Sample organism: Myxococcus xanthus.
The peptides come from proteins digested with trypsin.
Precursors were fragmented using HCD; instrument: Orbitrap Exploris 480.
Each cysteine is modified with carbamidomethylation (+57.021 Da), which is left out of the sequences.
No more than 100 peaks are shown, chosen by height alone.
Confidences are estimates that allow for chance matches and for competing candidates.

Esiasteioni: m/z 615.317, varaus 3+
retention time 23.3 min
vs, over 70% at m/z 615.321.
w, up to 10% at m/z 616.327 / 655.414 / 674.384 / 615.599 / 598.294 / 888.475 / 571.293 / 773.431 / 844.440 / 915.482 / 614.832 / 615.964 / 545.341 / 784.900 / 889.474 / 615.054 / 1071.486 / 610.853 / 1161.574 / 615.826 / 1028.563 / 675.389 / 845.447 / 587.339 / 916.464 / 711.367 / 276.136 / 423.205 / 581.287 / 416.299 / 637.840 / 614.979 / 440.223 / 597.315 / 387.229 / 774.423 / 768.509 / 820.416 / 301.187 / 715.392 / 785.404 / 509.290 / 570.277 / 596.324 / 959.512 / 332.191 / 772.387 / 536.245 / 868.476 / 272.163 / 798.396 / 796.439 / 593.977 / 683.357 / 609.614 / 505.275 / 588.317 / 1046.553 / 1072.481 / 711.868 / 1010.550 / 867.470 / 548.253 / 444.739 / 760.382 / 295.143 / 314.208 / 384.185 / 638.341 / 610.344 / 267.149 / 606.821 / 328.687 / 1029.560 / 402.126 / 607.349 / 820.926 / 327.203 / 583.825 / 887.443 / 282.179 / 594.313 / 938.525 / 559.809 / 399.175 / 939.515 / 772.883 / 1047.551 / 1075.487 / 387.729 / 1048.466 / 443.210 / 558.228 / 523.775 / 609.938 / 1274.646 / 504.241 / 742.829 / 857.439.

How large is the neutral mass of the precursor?
By the relation M = (m/z − 1.00728) × 3, M is 1842.929 Da.

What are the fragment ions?
416.299 = y3 +IRK, 545.341 = y4 +E, 674.384 = y5 +E, 387.229 = y6 2+ +V, 888.475 = y7 +D, 444.739 = y7 2+, 959.512 = y8 +A, 1046.553 = y9 +S, 523.775 = y9 2+, 1161.574 = y10 +D, 581.287 = y10 2+, 1274.646 = y11 +I, 637.840 = y11 2+, 711.367 = y12 2+ +F, 784.900 = y13 2+ +F, 276.136 = b2 +M(+15.99)K, 423.205 = b3 +F, 570.277 = b4 +F, 683.357 = b5 +I, 798.396 = b6 +D, 443.210 = b7 2+ +S, 1071.486 = b9 +AD, 536.245 = b9 2+, 328.687 = y5-H2O 2+, 593.977 = p-CH4SO 3+, 387.729 = y6 2+ isotope, 594.313 = p-CH4SO 3+ isotope, 638.341 = y11 2+ isotope, 675.389 = y5 isotope, 711.868 = y12 2+ isotope, 785.404 = y13 2+ isotope, 889.474 = y7 isotope, 1047.551 = y9 isotope, 1072.481 = b9 isotope

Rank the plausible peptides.
M(+15.99)KFFIDSADVEEIRK
Chance of being right: 0.90
Also possible: none found

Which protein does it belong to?
Probable transaldolase (tal, Q1CZW4), residues 1 to 15.

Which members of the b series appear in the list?
b2, b3, b4, b5, b6, b7 and b9.